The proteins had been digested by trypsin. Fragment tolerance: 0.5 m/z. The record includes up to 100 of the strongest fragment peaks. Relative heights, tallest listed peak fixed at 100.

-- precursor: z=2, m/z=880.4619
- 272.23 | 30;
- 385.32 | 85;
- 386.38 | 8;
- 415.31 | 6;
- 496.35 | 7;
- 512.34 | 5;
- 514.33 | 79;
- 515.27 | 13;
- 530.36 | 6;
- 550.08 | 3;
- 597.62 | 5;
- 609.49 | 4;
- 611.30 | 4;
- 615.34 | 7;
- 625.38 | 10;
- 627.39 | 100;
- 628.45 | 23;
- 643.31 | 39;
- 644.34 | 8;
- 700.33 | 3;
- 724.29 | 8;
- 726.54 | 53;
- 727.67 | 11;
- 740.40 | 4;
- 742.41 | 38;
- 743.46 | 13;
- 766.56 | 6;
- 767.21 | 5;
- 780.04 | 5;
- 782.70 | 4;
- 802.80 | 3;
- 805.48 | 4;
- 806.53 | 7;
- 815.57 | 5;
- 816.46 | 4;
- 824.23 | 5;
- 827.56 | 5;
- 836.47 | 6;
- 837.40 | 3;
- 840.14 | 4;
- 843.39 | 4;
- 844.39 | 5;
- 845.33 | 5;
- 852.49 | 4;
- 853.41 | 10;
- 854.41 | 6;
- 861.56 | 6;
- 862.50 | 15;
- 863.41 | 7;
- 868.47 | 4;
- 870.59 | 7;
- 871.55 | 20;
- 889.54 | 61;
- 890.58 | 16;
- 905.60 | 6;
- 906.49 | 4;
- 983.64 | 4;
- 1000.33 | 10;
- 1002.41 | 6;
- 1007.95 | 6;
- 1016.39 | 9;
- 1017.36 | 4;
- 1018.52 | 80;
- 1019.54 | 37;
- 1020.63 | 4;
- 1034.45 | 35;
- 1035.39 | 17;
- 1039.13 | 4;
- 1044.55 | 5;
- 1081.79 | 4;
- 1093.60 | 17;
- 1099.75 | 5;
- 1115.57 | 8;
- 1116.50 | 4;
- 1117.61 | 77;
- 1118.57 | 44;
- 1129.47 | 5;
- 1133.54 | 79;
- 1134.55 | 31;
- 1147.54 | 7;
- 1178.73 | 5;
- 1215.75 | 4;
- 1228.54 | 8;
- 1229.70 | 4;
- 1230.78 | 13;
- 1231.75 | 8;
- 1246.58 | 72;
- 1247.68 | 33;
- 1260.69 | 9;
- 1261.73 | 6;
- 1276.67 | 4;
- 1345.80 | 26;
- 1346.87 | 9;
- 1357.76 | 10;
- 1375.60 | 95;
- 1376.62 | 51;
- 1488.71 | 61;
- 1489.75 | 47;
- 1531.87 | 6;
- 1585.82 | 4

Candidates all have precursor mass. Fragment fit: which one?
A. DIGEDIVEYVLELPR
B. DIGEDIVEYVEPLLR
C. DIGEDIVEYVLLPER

Answer: A
Ion matches (b and y): 23 for A, 17 for B and 19 for C.

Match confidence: 99%
Assigned peaks: [(272.23, "y2"), (385.32, "y3"), (386.38, "y3 13C"), (415.31, "b4"), (496.35, "y4-H2O"), (512.34, "b5-H2O"), (514.33, "y4"), (515.27, "y4 13C"), (530.36, "b5"), (615.34, "a6"), (625.38, "b6-H2O"), (627.39, "y5"), (628.45, "y5 13C"), (643.31, "b6"), (644.34, "b6 13C"), (724.29, "b7-H2O"), (726.54, "y6"), (727.67, "y6 13C"), (742.41, "b7"), (743.46, "b7 13C"), (766.56, "y13^2+"), (843.39, "a8"), (853.41, "b8-H2O"), (854.41, "b8-H2O 13C"), (889.54, "y7"), (890.58, "y7 13C"), (1016.39, "b9-H2O"), (1017.36, "b9-H2O 13C"), (1018.52, "y8"), (1019.54, "y8 13C"), (1034.45, "b9"), (1035.39, "b9 13C"), (1115.57, "b10-H2O"), (1116.50, "b10-H2O 13C"), (1117.61, "y9"), (1118.57, "y9 13C"), (1133.54, "b10"), (1134.55, "b10 13C"), (1228.54, "b11-H2O"), (1229.70, "b11-H2O 13C"), (1230.78, "y10"), (1231.75, "y10 13C"), (1246.58, "b11"), (1247.68, "b11 13C"), (1345.80, "y11"), (1346.87, "y11 13C"), (1357.76, "b12-H2O"), (1375.60, "b12"), (1376.62, "b12 13C"), (1488.71, "b13"), (1489.75, "b13 13C"), (1531.87, "y13"), (1585.82, "b14")]